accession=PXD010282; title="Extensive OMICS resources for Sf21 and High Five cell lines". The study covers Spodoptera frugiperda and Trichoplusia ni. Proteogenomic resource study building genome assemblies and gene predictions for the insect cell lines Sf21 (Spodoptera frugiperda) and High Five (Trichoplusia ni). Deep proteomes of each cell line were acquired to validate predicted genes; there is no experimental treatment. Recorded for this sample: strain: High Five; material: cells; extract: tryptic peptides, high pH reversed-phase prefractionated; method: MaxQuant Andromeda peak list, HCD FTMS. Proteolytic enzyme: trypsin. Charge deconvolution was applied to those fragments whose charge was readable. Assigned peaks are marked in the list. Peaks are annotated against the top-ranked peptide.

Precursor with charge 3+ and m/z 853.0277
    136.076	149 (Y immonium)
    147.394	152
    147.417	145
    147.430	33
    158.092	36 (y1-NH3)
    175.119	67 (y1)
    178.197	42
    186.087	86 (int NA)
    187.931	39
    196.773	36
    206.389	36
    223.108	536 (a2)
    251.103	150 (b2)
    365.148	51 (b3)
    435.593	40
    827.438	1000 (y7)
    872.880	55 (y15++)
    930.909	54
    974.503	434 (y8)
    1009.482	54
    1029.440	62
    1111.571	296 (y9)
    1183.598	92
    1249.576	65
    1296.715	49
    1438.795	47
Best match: SYNADFDGDEM[+15.9949]NAHFPQNEIAR (probable, 90%)
Molecular formula: C108H153N31O40S | Calculated monoisotopic mass: 2556.0612 Da | Precursor mass error: +0.0 ppm | Intensity explained: 75% | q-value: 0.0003 | Order not shown by the fragments: S1-Y2, A4-D7, G8-A13, P16-A21